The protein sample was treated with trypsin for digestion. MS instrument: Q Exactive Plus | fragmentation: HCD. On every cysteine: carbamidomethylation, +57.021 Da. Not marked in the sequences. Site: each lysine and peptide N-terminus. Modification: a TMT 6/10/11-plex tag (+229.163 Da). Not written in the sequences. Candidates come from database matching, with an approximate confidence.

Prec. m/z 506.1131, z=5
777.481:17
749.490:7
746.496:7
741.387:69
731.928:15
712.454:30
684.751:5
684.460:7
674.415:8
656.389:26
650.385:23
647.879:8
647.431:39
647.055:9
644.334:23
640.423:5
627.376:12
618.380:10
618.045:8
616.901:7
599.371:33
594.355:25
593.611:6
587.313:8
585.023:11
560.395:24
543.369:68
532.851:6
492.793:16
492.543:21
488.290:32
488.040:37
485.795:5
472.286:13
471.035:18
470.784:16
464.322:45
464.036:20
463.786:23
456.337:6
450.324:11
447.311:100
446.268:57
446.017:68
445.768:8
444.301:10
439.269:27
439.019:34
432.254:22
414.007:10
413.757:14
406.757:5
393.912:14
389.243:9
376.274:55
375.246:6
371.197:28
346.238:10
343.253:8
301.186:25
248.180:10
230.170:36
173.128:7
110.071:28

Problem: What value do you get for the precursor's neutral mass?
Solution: 2525.529 Da [(m/z − 1.00728) × 5].

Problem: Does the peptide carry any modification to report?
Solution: No.

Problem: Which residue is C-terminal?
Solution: Lysine [K].

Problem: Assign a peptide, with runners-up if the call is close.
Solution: ILNKHDDKEVSLAK
Confidence: high
Also possible: none close

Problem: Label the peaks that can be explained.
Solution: 110.071 (H immonium), 230.170 (tag ion), 343.253 (b1+), 376.274 (y1+), 393.912 (b6+++), 432.254 (b7+++), 447.311 (y2+), 456.337 (b2+), 464.322 (b4++), 488.290 (y9+++), 532.851 (b5++), 543.369 (y3-NH3+), 560.395 (y3+), 594.355 (b9+++), 616.901 (y7++), 627.376 (b10+++), 647.431 (y4+), 647.879 (b7++), 656.389 (b11+++), 674.415 (y8++), 731.928 (y9++), 746.496 (y5+)

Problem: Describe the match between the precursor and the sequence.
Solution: Using the theoretical m/z of 506.1143, one obtains an error of -2.4 ppm.

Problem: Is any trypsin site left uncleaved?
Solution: 2 (after K4 and K8).